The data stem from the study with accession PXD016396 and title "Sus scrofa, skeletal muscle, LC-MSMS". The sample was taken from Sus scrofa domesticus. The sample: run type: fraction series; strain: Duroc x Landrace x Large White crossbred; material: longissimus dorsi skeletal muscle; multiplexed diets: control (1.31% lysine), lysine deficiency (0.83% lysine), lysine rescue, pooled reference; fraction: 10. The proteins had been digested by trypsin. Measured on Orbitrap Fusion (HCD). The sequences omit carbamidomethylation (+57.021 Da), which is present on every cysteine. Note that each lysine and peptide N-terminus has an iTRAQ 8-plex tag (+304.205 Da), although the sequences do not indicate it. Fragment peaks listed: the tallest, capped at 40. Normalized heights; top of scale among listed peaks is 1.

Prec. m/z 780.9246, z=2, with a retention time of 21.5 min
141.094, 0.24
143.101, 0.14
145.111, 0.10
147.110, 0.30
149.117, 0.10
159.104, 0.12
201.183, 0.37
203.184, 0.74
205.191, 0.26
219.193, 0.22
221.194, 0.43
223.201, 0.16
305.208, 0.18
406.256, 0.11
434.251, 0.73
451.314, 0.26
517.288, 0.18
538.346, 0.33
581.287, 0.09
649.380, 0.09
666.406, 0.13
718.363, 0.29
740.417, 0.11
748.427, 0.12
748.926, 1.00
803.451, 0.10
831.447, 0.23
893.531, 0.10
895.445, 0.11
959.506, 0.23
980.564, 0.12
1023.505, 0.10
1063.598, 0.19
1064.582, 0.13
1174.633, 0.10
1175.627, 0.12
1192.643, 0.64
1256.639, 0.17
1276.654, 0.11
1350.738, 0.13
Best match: EM[+15.9949]SNLQSK (almost certain, 99%)
PTMs: oxidation on M2
Monoisotopic mass: 1559.8439 Da
Explained intensity: 46%
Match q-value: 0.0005
Precursor neutral mass: 1559.835 Da
Peptide ends: one end was not made by the enzyme
Residues whose order the peaks leave open: N4-L5
Ion assignments: 406.256 is a1, 434.251 is b1, 451.314 is y1, 517.288 is b2-CH4SO, 538.346 is y2, 581.287 is b2, 649.380 is y3-NH3, 666.406 is y3, 718.363 is b4-CH4SO, 748.926 is prec-CH4SO^2+, 831.447 is b5-CH4SO, 893.531 is y5, 895.445 is b5, 959.506 is b6-CH4SO, 980.564 is y6, 1023.505 is b6, 1063.598 is y7-CH4SO